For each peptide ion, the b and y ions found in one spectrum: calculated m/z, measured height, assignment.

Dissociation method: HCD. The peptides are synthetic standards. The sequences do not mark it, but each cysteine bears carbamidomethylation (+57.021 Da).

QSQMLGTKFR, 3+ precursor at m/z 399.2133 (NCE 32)
[175.119] 26 y1
[216.098] 17 b2
[225.645] 5 y3(2+)
[276.169] 9 y4(2+)
[304.679] 37 y5(2+)
[322.187] 38 y2
[344.156] 3 b3
[361.221] 27 y6(2+)
[426.742] 10 y7(2+)
[450.282] 31 y3
[490.771] 2 y8(2+)
[534.287] 3 y9(2+)
[551.330] 21 y4
[608.352] 100 y5
[721.436] 31 y6
[852.476] 10 y7

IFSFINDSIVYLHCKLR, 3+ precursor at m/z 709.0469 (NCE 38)
[175.119] 56 y1
[261.160] 63 b2
[288.203] 13 y2
[348.192] 29 b3
[357.197] 14 y5(2+)
[413.739] 7 y6(2+)
[416.298] 17 y3
[495.271] 10 y7(2+)
[544.805] 10 y8(2+)
[576.329] 44 y4
[644.863] 11 y10(2+)
[702.377] 12 y11(2+)
[713.388] 90 y5
[759.398] 12 y12(2+)
[815.940] 5 y13(2+)
[826.472] 61 y6
[989.535] 100 y7
[1088.603] 97 y8
[1201.687] 24 y9
[1288.719] 27 y10
[1403.746] 18 y11
[1517.789] 27 y12
[1630.873] 6 y13

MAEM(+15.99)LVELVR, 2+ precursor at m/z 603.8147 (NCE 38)
[175.119] 46 y1
[203.085] 50 b2
[274.187] 14 y2
[332.127] 30 b3
[387.271] 38 y3
[438.255] 2 y7(2+)
[479.163] 10 b4
[516.314] 83 y4
[592.247] 2 b5
[615.382] 100 y5
[728.466] 94 y6
[875.502] 15 y7
[1004.544] 8 y8
[1075.582] 6 y9